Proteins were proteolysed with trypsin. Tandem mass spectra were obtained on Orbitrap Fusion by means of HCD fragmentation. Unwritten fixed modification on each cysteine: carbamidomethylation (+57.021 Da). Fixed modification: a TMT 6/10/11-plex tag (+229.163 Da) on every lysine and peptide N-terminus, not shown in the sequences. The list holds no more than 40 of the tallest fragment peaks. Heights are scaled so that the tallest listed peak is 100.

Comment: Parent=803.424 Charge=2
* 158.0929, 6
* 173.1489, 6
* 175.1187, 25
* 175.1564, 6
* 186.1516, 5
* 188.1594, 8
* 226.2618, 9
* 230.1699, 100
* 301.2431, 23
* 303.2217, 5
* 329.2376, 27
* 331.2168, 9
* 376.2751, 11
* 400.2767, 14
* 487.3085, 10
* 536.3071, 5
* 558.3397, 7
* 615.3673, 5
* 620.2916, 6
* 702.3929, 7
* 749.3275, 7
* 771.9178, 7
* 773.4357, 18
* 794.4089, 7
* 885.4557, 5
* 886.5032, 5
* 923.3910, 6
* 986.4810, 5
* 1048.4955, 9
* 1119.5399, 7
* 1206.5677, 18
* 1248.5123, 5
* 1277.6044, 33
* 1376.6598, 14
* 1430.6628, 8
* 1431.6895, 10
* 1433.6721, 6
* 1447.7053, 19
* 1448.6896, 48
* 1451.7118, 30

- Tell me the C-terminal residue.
  Residue: arginine (R).

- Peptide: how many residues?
  15 residues in total.

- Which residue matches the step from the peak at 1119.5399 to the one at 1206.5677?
  Observed 87.0278, residue mass 87.0320, matched to serine (S).

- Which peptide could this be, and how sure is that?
  VASAGSAISNASGER
ID confidence: very high

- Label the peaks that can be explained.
  158.0929 y1-NH3, 175.1187 y1, 230.1699 cleaved tag, 301.2431 a1, 329.2376 b1, 400.2767 b2, 487.3085 b3, 558.3397 b4, 615.3673 b5, 702.3929 b6, 773.4357 b7, 794.4089 parent-H2O²⁺, 886.5032 b8, 1048.4955 y11, 1119.5399 y12, 1206.5677 y13, 1277.6044 y14